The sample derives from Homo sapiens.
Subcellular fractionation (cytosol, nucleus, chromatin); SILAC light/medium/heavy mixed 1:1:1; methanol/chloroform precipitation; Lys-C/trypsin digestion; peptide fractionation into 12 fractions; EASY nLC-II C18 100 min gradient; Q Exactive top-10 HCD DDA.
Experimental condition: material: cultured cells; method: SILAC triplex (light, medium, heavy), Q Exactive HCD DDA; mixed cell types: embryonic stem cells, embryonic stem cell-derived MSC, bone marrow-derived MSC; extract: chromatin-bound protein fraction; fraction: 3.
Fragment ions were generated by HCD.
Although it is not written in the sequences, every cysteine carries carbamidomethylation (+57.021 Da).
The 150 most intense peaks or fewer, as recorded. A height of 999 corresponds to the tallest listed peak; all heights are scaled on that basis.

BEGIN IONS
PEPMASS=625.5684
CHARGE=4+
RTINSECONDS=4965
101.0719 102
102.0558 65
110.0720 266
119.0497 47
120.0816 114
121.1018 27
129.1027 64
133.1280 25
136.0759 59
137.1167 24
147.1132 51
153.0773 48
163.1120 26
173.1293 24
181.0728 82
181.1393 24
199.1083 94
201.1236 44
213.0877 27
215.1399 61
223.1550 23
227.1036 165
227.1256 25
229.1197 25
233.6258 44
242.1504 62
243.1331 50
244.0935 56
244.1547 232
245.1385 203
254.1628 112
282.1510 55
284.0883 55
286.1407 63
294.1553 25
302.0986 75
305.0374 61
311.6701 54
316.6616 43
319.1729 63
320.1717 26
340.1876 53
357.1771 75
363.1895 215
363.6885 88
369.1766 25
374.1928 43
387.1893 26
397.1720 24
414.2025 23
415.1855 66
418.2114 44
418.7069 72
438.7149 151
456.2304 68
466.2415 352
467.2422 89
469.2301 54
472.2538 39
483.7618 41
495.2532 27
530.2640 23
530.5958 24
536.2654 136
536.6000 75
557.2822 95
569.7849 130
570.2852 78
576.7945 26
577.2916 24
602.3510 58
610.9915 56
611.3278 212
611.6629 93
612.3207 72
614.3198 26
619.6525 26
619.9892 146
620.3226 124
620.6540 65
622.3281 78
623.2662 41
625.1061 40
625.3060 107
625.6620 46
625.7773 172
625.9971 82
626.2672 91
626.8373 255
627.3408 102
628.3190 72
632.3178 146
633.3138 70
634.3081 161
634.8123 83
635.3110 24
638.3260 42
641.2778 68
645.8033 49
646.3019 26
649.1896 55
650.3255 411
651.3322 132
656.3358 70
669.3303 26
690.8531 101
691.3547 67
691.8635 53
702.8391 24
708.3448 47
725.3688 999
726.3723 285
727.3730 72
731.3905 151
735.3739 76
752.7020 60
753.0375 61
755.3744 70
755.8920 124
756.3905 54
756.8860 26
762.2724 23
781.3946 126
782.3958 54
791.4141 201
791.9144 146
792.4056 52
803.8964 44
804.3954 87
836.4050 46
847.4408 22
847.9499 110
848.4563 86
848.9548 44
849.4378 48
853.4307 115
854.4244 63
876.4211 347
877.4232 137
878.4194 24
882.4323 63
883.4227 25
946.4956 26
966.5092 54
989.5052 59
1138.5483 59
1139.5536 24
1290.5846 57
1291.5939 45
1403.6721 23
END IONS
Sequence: SRPRPDPSPEIEGDLQPATHGSR (prob. 99%)
Molecular formula: C104H167N35O37
Calculated monoisotopic mass: 2498.2262 Da
Share of listed intensity explained: 49%
Backbone bonds with an ion: 13 of 22
Protein match: NADH dehydrogenase [ubiquinone] 1 alpha subcomplex subunit 8 (NDUFA8, P51970)
Measured neutral mass: 2498.244 Da
Ions assigned:
m/z 101.07: immonium Q
m/z 102.06: immonium E
m/z 110.07: immonium H
m/z 284.09: internal-EGD-18
m/z 286.14: internal-GDL
m/z 302.10: internal-EGD
m/z 319.17: y3
m/z 340.19: internal-PEI
m/z 357.18: internal-DLQ
m/z 363.19: y7^2
m/z 363.69: y7^2 iso1
m/z 397.17: internal-PDPS
m/z 414.20: internal-GDLQ
m/z 415.19: internal-IEGD
m/z 418.21: y8-18^2
m/z 418.71: y8-17^2
m/z 438.71: b8-17^2
m/z 456.23: y4
m/z 466.24: internal-PRPD
m/z 467.24: internal-PRPD iso1
m/z 469.23: internal-PEIE
m/z 483.76: y9^2
m/z 536.27: y15^3
m/z 536.60: y15^3 iso1
m/z 557.28: y5
m/z 569.78: y11^2
m/z 570.29: y11^2 iso1
m/z 623.27: internal-PDPSPE
m/z 628.32: y6
m/z 634.31: y12^2
m/z 634.81: y12^2 iso1
m/z 635.31: y12^2 iso2
m/z 641.28: internal-PEIEGD
m/z 650.33: internal-PRPDPS
m/z 651.33: internal-PRPDPS iso1
m/z 690.85: y13^2
m/z 691.35: y13^2 iso1
m/z 708.34: y7-17
m/z 725.37: y7
m/z 726.37: y7 iso1
m/z 727.37: y7 iso2
m/z 752.70: y21^3
m/z 753.04: y21^3 iso1
m/z 755.37: y14^2
m/z 803.90: y15^2
m/z 836.41: y8-17
m/z 853.43: y8
m/z 876.42: b8-17
m/z 877.42: b8-17 iso1
m/z 878.42: b8-17 iso2
m/z 966.51: y9
m/z 1138.55: y11
m/z 1139.55: y11 iso1